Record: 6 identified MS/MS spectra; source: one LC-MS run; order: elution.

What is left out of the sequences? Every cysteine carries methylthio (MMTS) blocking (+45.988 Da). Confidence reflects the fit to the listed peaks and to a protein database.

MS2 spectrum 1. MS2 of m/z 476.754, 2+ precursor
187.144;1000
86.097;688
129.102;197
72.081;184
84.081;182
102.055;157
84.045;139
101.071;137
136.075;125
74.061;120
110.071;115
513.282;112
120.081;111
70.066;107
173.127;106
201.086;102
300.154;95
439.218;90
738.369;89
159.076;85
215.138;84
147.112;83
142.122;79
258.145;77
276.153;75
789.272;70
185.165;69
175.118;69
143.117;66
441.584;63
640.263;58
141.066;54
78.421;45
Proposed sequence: TIAEVYEK (confident, 99%)
Peak assignments:
| m/z | ion |
|---|---|
| 72.08 | Imm-V |
| 74.06 | a1 |
| 84.05 | Imm-E-H2O |
| 84.08 | Imm-K-NH3 |
| 86.10 | Imm-L/I |
| 102.06 | Imm-E |
| 129.10 | y1-H2O |
| 136.08 | Imm-Y |
| 147.11 | y1 |
| 187.14 | a2 |
| 201.09 | internal AE |
| 215.14 | b2 |
| 258.15 | y2-H2O |
| 276.15 | y2 |
| 300.15 | internal AEV |
| 439.22 | y3 |
| 738.37 | y6 |

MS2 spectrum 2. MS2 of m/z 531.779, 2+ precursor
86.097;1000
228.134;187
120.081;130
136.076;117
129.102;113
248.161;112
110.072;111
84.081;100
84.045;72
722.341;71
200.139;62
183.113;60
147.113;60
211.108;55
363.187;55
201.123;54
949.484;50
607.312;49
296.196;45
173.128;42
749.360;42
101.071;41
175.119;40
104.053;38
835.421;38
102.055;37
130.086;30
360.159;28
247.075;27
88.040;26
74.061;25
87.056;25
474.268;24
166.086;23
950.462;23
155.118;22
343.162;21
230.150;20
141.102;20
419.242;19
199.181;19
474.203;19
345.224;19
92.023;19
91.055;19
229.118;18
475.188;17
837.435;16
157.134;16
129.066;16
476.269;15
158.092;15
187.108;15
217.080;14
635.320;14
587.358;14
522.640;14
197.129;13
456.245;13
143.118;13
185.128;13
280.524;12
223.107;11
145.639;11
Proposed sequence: INIDMLDTK (confident, 99%)
Peak assignments:
| m/z | ion |
|---|---|
| 74.06 | Imm-T |
| 84.08 | Imm-K-NH3 |
| 86.10 | Imm-L/I |
| 87.06 | Imm-N |
| 88.04 | Imm-D |
| 104.05 | Imm-M |
| 129.10 | y1-H2O |
| 130.09 | y1-NH3 |
| 147.11 | y1 |
| 200.14 | a2 |
| 201.12 | internal ID-CO |
| 211.11 | b2-NH3 |
| 217.08 | internal DT |
| 228.13 | b2 |
| 229.12 | internal ID |
| 230.15 | y2-H2O |
| 247.08 | internal DM |
| 248.16 | y2 |
| 343.16 | internal NID |
| 360.16 | internal IDM |
| 363.19 | y3 |
| 456.25 | b4 |
| 474.20 | internal NIDM |
| 475.19 | internal DMLD |
| 476.27 | y4 |
| 607.31 | y5 |
| 722.34 | y6 |
| 835.42 | y7 |

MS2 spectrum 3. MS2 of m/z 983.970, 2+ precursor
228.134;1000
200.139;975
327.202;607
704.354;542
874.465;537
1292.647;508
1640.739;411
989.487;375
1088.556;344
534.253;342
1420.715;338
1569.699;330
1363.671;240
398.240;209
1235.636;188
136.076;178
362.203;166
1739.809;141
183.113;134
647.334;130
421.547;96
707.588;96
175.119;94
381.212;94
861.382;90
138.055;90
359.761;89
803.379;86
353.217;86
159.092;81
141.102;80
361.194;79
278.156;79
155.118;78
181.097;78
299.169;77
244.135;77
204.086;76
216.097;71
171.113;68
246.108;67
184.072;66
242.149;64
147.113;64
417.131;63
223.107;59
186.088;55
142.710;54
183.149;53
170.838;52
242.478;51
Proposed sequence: NIVACGAGFVDGLGLGDNTK (confident, 99%)
Peak assignments:
| m/z | ion |
|---|---|
| 147.11 | y1 |
| 171.11 | internal VA |
| 186.09 | internal GAG |
| 200.14 | a2 |
| 216.10 | internal NT |
| 228.13 | b2 |
| 327.20 | b3 |
| 362.20 | y3 |
| 381.21 | b4-NH3 |
| 398.24 | b4 |
| 534.25 | y5 |
| 647.33 | y6 |
| 704.35 | y7 |
| 861.38 | b9-H2O |
| 874.47 | y9 |
| 989.49 | y10 |
| 1088.56 | y11 |
| 1235.64 | y12 |
| 1292.65 | y13 |
| 1363.67 | y14 |
| 1420.72 | y15 |
| 1569.70 | y16 |
| 1640.74 | y17 |
| 1739.81 | y18 |

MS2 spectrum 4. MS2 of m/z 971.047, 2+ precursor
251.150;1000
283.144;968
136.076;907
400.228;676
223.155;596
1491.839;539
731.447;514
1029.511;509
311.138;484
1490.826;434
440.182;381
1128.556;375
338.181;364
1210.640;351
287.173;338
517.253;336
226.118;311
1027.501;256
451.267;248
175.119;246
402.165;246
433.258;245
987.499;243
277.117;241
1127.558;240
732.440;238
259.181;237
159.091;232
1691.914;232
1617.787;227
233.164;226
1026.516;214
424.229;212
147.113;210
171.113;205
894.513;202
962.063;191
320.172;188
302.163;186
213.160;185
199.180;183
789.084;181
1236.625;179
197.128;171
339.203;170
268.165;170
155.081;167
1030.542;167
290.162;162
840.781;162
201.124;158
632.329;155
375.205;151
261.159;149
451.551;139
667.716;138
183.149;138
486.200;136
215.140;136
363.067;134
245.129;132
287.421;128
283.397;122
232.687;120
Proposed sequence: HLSLPAISEVYPQLFVK (fairly confident, 90%)
Peak assignments:
| m/z | ion |
|---|---|
| 136.08 | Imm-Y |
| 147.11 | y1 |
| 223.16 | a2 |
| 251.15 | b2 |
| 320.17 | b3-H2O |
| 338.18 | b3 |
| 339.20 | internal PQL |
| 433.26 | b4-H2O |
| 451.27 | b4 |
| 731.45 | y6 |
| 732.44 | b7 |
| 894.51 | y7 |
| 1210.64 | b11 |
| 1490.83 | y13 |
| 1491.84 | y13 isotope |

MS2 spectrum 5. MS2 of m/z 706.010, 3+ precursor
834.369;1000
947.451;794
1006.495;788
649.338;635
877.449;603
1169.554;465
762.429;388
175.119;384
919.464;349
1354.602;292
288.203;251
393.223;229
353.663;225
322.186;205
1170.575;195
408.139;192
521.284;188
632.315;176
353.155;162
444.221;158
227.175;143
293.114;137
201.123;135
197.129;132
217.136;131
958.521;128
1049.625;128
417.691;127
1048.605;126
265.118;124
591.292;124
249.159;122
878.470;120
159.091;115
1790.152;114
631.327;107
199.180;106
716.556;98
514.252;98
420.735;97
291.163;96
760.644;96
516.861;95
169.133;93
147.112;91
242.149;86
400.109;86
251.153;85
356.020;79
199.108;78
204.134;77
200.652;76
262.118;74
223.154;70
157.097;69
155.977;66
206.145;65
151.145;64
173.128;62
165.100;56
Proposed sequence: TRADFDQLYEDIQQAFR (confident, 99%)
Peak assignments:
| m/z | ion |
|---|---|
| 165.10 | b3++ |
| 175.12 | y1 |
| 242.15 | internal QL |
| 265.12 | internal YE-CO |
| 293.11 | internal YE |
| 322.19 | y2 |
| 353.66 | b6++ |
| 393.22 | y3 |
| 408.14 | internal YED |
| 417.69 | b7++ |
| 444.22 | b4 |
| 521.28 | y4 |
| 591.29 | b5 |
| 632.32 | y5-NH3 |
| 649.34 | y5 |
| 762.43 | y6 |
| 834.37 | b7 |
| 877.45 | y7 |
| 919.46 | a8 |
| 947.45 | b8 |
| 1006.50 | y8 |
| 1169.55 | y9 |
| 1354.60 | b11 |

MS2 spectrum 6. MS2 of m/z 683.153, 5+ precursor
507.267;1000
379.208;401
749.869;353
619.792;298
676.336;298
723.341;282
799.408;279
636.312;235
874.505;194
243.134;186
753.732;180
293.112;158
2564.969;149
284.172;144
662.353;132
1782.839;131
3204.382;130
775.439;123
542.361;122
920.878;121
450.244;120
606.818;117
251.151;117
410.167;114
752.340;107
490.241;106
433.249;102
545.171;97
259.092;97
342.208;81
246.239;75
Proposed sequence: LETSHFSLHEGIFVPLNSHLIVSMSEGAGFR (fairly confident, 90%)
Peak assignments:
| m/z | ion |
|---|---|
| 243.13 | b2 |
| 251.15 | internal LH |
| 379.21 | y3 |
| 450.24 | y4 |
| 490.24 | y5-NH3 |
| 507.27 | y5 |
| 619.79 | b11++ |
| 636.31 | y6 |
| 676.34 | b12++ |
| 723.34 | y7 |
| 749.87 | b13++ |
| 799.41 | b14++ |

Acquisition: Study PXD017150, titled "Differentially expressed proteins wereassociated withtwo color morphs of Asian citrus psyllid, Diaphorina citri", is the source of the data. The biological source of the sample is Diaphorina citri. Enzyme: trypsin. The peptides were measured on Q Exactive.